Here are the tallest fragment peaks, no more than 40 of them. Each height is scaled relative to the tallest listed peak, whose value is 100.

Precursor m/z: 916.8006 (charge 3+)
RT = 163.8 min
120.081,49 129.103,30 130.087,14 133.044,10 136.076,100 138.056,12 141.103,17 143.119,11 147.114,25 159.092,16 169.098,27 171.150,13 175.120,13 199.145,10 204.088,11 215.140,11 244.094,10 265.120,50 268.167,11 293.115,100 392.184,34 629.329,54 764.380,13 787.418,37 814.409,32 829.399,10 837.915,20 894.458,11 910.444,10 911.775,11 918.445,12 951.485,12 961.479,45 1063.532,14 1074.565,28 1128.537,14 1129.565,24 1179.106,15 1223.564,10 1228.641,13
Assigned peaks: 147.114 y1 | 629.329 y6 | 814.409 y8 | 961.479 y9 | 1074.565 y10 | 951.485 y17^2 | 1129.565 y20^2 | 1179.106 y21^2 | 1228.641 y22^2 | 293.115 b2 | 392.184 b3 | 837.915 b14^2 | 894.458 b15^2 | 129.103 y1-H2O | 130.087 y1-NH3 | 265.120 a2 | 171.150 internal VV-CO | 199.145 internal VV | 244.094 internal NE | 120.081 imm F | 136.076 imm Y
Best hit: YEVVNELFTSHQNIIFGQPENAAK
Probability correct: 0.90
Other candidates: nothing close
Mods: none
Formula: C124H186N32O39
Calculated monoisotopic mass: 2747.3555 Da
Mass error: +8.9 ppm
Bonds covered: 9 of 23
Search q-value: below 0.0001
Protein match: Large ribosomal subunit protein uL10m (A0A8R2LTA9)
Taxon: Bombyx mori
Precursor neutral mass: 2747.380 Da
Order taken from the database: Y1-E2, N5-L7, F8-I14, G17-Q18, P19-A23

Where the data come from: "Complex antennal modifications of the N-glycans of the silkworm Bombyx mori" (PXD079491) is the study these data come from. Sample: Bombyx mori. The study characterises the N-glycome and N-glycoproteome of the silkworm Bombyx mori larvae and pupae, including virus-susceptible and virus-resistant strains, and finds glucuronylated and phosphorylcholine-modified glycans. The deposited run is a HILIC-enriched tryptic glycopeptide sample used to identify which proteins carry these glycans. Conditions of this sample: extract: HILIC glycopeptide enrichment, trypsin in-solution digest. enzyme=trypsin. Instrument: Q Exactive HF, HCD.